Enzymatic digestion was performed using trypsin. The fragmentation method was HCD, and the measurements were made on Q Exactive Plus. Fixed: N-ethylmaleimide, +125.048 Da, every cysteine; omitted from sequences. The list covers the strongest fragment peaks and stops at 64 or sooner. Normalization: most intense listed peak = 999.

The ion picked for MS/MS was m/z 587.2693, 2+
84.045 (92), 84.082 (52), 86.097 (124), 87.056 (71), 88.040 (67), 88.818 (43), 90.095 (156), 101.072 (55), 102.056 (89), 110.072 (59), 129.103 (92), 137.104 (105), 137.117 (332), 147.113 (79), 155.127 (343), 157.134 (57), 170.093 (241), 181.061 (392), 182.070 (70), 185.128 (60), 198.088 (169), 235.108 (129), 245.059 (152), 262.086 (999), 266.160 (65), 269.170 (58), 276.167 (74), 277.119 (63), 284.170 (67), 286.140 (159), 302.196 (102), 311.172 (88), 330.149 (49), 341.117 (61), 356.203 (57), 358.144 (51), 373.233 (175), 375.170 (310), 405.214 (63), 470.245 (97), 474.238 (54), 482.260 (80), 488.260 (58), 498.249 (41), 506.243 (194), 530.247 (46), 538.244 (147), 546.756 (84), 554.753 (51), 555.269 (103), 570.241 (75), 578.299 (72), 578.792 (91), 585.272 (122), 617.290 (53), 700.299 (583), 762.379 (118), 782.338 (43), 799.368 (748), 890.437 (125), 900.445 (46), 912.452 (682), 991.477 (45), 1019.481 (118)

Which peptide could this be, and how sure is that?
NM(+15.99)LVDDNSNK(+8.01) (confidence 99%)

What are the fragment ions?
ion	m/z
imm(L/I)	86.097
a(1)	87.056
imm(D)	88.040
y(1)-H2O	137.117
y(1)	155.127
b(2)-CH4SO	198.088
b(2)-NH3	245.059
b(2)	262.086
y(2)	269.170
b(3)-CH4SO	311.172
y(3)	356.203
b(3)-NH3	358.144
b(3)	375.170
y(4)	470.245
b(4)	474.238
y(9)-CH4SO++	498.249
y(9)++	530.247
parent-CH4SO++	555.269
y(5)	585.272
y(6)	700.299
y(7)-NH3	782.338
y(7)	799.368
y(8)	912.452